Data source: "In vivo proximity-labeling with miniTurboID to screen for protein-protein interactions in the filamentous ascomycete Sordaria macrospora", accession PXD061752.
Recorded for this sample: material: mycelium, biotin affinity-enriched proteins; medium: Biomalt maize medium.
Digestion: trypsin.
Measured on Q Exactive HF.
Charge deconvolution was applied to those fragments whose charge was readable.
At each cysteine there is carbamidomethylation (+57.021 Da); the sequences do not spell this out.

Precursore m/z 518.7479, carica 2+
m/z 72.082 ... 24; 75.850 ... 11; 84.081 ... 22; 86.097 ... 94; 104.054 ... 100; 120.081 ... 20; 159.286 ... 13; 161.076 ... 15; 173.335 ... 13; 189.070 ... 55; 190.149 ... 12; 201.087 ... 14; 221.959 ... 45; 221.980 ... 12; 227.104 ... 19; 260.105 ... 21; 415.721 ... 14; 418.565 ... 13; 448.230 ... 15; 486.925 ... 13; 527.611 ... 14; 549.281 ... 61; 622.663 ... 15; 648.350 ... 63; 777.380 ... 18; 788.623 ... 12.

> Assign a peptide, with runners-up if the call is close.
{"MGAEVTAAMR": 0.99}

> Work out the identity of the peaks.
{"imm. V": 72.082, "imm. M": 104.054, "a2": 161.076, "b2": 189.070, "int. AE": 201.087, "b3": 260.105, "y8-H2O++": 415.721, "y4": 448.230, "y5": 549.281, "y6": 648.350, "y7": 777.380}